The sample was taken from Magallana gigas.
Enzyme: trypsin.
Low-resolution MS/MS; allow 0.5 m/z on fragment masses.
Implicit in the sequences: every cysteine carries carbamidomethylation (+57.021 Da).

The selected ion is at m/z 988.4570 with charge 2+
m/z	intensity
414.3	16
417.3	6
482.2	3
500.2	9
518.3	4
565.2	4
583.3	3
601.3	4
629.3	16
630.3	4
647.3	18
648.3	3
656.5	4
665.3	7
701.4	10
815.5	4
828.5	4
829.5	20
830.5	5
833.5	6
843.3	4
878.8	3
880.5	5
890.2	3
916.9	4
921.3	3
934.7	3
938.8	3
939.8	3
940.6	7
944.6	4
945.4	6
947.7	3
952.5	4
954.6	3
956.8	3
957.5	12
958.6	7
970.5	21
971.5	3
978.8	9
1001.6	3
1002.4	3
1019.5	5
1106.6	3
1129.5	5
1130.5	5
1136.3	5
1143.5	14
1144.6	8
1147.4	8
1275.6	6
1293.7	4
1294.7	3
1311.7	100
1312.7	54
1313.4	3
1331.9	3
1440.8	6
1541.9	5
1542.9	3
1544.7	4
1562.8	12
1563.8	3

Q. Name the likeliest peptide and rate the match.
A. {"ESAM[Oxidation]TEPAWQGAGTEPGLK": 0.99}

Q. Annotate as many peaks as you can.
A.
* 1311.7 = y13
* 1312.7 = y13 isotope
* 829.5 = y9
* 647.3 = b6-H2O
* 414.3 = y4
* 1143.5 = y11
* 957.5 = y10
* 1562.8 = b15
* 701.4 = y7
* 1144.6 = y11 isotope
* 1147.4 = b10
* 665.3 = b6
* 958.6 = y10 isotope
* 833.5 = b8
* 1275.6 = b12
* 417.3 = b4-H2O
* 1440.8 = y14
* 880.5 = y17^2
* 830.5 = y9 isotope
* 1019.5 = b9
* 1129.5 = b10-H2O
* 1541.9 = y15
* 1544.7 = b15-H2O
* 815.5 = b8-H2O
* 1293.7 = y13-H2O
* 656.5 = y13^2
* 518.3 = b5-H2O
* 648.3 = b6-H2O isotope
* 1542.9 = y15 isotope
* 1563.8 = b15 isotope

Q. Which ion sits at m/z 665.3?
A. Assignment for m/z 665.3: b6, i.e. the first 6 residues (ESAMTE), charge 1+.

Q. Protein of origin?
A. Actin-modulator (A0A8W8LQ59), residues 31 to 49; the same sequence is also encoded elsewhere (other genes: 1).

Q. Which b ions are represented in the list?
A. b6, b8, b9, b10, b12 and b15.